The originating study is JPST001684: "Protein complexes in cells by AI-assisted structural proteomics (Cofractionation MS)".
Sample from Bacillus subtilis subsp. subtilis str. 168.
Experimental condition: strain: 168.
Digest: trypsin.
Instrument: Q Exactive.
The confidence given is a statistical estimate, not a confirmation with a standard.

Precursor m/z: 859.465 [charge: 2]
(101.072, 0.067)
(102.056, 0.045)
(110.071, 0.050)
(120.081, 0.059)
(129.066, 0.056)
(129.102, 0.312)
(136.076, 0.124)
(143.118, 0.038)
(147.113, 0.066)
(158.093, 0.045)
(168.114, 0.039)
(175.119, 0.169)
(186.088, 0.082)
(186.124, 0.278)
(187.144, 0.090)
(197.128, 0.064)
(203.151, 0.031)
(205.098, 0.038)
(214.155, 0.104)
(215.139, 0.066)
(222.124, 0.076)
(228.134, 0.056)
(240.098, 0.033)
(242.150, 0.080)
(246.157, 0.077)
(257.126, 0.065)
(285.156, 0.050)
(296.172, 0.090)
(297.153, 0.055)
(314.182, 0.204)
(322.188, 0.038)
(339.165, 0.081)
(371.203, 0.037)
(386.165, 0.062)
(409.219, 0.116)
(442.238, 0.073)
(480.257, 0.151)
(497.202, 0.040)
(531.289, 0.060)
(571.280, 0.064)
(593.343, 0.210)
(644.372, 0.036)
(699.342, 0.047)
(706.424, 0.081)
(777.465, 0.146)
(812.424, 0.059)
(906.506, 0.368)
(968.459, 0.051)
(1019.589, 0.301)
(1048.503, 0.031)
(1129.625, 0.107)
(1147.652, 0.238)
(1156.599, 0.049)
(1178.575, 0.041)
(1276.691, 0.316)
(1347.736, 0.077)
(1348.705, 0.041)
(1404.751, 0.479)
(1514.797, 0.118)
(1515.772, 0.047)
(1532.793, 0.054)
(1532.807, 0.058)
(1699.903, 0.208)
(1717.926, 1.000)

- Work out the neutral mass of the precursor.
  1716.915 Da; that is (m/z − 1.00728) times 2.

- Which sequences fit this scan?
  1. GKQGAEQIEAILASFR: 0.99

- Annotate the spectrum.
  * 175.119 = y1
* 322.188 = y2
* 409.219 = y3
* 480.257 = y4
* 593.343 = y5
* 706.424 = y6
* 777.465 = y7
* 906.506 = y8
* 1019.589 = y9
* 1147.652 = y10
* 1276.691 = y11
* 1347.736 = y12
* 1404.751 = y13
* 1532.807 = y14
* 186.124 = b2
* 314.182 = b3
* 371.203 = b4
* 442.238 = b5
* 571.280 = b6
* 699.342 = b7
* 812.424 = b8
* 158.093 = y1-NH3
* 1129.625 = y10-H2O
* 1514.797 = y14-H2O
* 1515.772 = y14-NH3
* 168.114 = b2-H2O
* 296.172 = b3-H2O
* 297.153 = b3-NH3
* 1717.926 = precursor
* 129.066 = internal-GA
* 186.088 = internal-QG
* 214.155 = internal-QI-CO
* 242.150 = internal-QI
* 257.126 = internal-QGA
* 386.165 = internal-QGAE
* 101.072 = immonium Q
* 102.056 = immonium E
* 120.081 = immonium F

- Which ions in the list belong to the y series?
  y1, y2, y3, y4, y5, y6, y7, y8, y9, y10, y11, y12, y13 and y14.

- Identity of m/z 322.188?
  At m/z 322.188: y2, corresponding to the last 2 residues (FR), charge 1+.

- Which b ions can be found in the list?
  b2, b3, b4, b5, b6, b7 and b8.